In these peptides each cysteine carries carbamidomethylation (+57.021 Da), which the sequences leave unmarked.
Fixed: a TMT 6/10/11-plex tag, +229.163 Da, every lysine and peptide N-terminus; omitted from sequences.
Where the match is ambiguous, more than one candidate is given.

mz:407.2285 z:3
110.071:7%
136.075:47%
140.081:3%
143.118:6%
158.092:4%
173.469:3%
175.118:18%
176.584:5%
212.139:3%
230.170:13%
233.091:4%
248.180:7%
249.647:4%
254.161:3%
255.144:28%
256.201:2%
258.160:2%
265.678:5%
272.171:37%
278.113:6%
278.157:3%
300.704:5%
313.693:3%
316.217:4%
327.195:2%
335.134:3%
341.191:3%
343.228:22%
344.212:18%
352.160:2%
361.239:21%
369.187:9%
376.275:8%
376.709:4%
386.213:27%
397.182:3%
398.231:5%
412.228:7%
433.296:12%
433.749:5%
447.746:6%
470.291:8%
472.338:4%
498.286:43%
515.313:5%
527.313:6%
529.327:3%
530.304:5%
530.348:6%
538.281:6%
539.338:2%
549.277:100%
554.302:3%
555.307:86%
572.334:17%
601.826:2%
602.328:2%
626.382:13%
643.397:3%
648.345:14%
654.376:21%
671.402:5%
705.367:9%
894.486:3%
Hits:
#1 DIGRYNPR, 0.99
Monoisotopic mass: 1218.6672 Da | Intensity explained: 43% | Organism: Chaetomium thermophilum | Measured neutral mass: 1218.664 Da | Residues the ladder does not order: D1-R4
Fragment assignments:
* 549.277 = y4
* 136.075 = immonium Y
* 272.171 = y2
* 255.144 = y2-NH3
* 386.213 = y3
* 654.376 = b4-NH3
* 175.118 = y1
* 230.170 = intact tag
* 369.187 = y3-NH3
* 278.113 = internal YN
* 671.402 = b4
* 158.092 = y1-NH3
* 254.161 = y2-H2O

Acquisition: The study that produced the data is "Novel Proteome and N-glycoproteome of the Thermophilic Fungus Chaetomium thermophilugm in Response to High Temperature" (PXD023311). Organism(s): Thermochaetoides thermophila. Experimental condition: strain: CGMCC 3.17990; material: mycelium; medium: CCM medium; time: 3 days growth; temperature: 30, 50 and 55 °C mixed in one TMT set; fraction: 9. The proteins underwent trypsin digestion. How were the spectra acquired? On Q Exactive Plus, using HCD.